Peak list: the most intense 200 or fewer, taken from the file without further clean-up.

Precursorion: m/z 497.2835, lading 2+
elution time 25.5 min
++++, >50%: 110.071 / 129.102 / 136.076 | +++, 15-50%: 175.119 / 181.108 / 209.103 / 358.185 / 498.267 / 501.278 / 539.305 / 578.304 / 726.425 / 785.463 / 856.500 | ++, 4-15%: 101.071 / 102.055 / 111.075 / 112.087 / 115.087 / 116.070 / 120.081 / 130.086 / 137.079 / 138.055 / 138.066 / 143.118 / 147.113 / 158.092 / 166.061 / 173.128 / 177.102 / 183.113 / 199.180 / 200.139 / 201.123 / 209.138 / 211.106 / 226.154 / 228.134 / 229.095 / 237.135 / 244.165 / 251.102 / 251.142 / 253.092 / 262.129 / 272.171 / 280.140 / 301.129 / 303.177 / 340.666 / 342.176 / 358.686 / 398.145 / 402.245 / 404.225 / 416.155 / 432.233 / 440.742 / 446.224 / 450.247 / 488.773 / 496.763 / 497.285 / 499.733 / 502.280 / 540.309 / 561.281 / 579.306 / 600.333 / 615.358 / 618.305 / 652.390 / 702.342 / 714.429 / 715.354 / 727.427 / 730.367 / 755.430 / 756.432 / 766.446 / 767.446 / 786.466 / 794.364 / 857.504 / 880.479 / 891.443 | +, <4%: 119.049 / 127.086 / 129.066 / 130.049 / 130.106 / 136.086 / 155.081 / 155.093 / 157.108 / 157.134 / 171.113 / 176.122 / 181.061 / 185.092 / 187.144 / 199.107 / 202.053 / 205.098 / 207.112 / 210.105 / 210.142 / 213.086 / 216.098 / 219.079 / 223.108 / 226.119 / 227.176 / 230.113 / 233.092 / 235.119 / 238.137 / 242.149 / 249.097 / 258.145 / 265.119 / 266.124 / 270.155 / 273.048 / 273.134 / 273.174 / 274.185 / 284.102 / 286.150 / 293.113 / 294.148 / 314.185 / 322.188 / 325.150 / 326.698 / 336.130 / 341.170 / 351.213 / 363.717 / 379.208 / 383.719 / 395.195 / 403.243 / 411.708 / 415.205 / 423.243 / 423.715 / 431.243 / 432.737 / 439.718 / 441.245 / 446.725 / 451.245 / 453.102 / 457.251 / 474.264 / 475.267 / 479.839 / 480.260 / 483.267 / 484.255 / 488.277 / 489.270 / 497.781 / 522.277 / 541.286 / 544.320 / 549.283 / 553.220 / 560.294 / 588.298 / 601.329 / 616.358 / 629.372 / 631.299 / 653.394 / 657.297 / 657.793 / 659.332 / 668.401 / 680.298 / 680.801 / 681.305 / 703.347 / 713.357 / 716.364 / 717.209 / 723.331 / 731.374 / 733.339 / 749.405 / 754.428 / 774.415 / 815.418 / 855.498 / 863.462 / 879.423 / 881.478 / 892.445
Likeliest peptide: HAAVALGQAR (0.95)
Elemental formula: C42H72N16O12
Precursor mass error: +0.9 ppm
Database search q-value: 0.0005
Protein: Histone-lysine N-methyltransferase 2B (KMT2B, Q9UMN6)
Stretches of unproven order: L6-A9
Matched peaks: 175.119 [y1 +R] | 544.320 [y5] | 615.358 [y6 +A] | 714.429 [y7 +V] | 785.463 [y8 +A] | 856.500 [y9 +A] | 209.103 [b2 +HA] | 280.140 [b3 +A] | 379.208 [b4 +V] | 450.247 [b5 +A] | 157.108 [y1-H2O] | 158.092 [y1-NH3] | 262.129 [b3-H2O] | 432.233 [b5-H2O] | 181.108 [a2] | 351.213 [a4] | 488.277 [precursor-H2O²⁺] | 488.773 [precursor-NH3²⁺] | 497.285 [precursor²⁺] | 242.149 [internal-AAV] | 101.071 [imm Q] | 110.071 [imm H] | 112.087 [imm R-NH3] | 111.075 [imm H isotope] | 176.122 [y1 isotope] | 210.105 [b2 isotope] | 616.358 [y6 isotope] | 786.466 [y8 isotope] | 857.504 [y9 isotope]
Further peaks fit a co-eluting peptide: LNNLHVQR, 2+, precursor 497.28. Ions: 228.134 [b2] | 303.177 [y2] | 342.176 [b3] | 402.245 [y3] | 539.305 [y4] | 652.390 [y5] | 880.479 [y7]

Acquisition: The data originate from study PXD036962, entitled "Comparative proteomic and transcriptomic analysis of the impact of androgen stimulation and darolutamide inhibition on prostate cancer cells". Derived from Homo sapiens. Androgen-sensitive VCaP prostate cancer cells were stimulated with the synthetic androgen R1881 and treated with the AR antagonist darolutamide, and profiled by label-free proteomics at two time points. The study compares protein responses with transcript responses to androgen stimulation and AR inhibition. The sample: strain: VCaP; material: prostate cancer cell line. Enzyme used for proteolysis: trypsin. Fragmentation by HCD; spectra measured on Q Exactive Plus.